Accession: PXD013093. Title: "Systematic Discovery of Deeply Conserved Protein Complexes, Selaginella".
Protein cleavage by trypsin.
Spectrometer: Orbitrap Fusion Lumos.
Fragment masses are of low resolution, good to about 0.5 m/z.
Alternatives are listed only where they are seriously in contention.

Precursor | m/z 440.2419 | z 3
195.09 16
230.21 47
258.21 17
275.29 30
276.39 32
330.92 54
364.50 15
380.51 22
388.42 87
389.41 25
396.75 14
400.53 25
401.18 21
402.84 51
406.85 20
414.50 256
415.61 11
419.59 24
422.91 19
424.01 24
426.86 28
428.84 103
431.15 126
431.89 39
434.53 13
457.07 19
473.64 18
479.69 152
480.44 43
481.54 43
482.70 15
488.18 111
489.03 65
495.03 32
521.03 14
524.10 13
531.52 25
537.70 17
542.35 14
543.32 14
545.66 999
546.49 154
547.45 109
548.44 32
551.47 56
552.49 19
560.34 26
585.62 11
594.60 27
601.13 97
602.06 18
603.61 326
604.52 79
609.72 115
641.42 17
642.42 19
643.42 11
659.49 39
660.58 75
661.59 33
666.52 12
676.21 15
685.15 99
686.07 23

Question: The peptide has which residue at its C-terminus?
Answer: That is lysine (K).

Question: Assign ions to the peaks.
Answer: 660.58 = y5+, 380.51 = y6++, 488.18 = y9++, 545.66 = y10++, 609.72 = y11++, 230.21 = b2+, 560.34 = b6+, 659.49 = b7+, 661.59 = y5+ iso1

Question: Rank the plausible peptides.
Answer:
1. TQDGSAVLFRPK [confident, 99%]

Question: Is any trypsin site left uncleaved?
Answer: No.

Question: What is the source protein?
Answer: Branched-chain-amino-acid aminotransferase (SELMODRAFT_185528, D8T573), residues 97 to 108 (not unique: other genes encoding it, 1).

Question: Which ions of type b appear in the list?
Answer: b2, b6 and b7.

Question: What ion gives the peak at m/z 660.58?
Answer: The peak at m/z 660.58 belongs to y5+, i.e. the last 5 residues (LFRPK), charge 1+.